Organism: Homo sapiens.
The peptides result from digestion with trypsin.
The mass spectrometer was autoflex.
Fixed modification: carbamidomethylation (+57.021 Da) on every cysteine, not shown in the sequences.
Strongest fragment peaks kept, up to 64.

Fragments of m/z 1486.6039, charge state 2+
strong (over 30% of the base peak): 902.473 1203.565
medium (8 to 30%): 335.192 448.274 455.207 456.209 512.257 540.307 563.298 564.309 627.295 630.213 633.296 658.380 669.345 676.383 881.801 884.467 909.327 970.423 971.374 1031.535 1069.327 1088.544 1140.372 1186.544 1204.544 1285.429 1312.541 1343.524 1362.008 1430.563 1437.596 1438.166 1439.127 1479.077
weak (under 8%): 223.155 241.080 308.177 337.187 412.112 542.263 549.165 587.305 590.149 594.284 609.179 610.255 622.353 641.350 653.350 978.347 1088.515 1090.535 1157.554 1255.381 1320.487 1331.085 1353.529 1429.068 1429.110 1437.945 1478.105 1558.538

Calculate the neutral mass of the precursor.
2971.193 Da [(m/z − 1.00728) × 2].

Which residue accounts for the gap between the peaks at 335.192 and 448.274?
The step is 113.082; leucine or isoleucine (L/I) has residue mass 113.084 and matches it.

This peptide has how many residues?
Residue count: 27.

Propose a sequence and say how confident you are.
LHGGFDS(+79.97)DCSEDGEALNGEPELDLTSK
Probability: 90%
Also possible: LHGGFDSDCS(+79.97)EDGEALNGEPELDLTSK [5%]

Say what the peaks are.
335.192 y3; 448.274 y4; 563.298 y5; 676.383 y6; 902.473 y8; 1031.535 y9; 1088.544 y10; 308.177 b3; 512.257 b5; 627.295 b6; 909.327 b8; 1069.327 b9; 1285.429 b11; 658.380 y6-H2O; 884.467 y8-H2O; 1312.541 y25-H3PO4^2; 971.374 b9-H3PO4; 223.155 a2; 1437.596 p-H3PO4^2; 1478.105 p-NH3^2; 669.345 int PELDLT

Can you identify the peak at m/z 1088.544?
The signal at m/z 1088.544 corresponds to y10, namely the last 10 residues (GEPELDLTSK), charge 1+.

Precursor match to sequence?
By calculation the m/z is 1486.6106, which means an error of -4.5 ppm.

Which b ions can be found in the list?
b3, b5, b6, b8, b9 and b11.

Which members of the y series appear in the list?
y3, y4, y5, y6, y8, y9 and y10.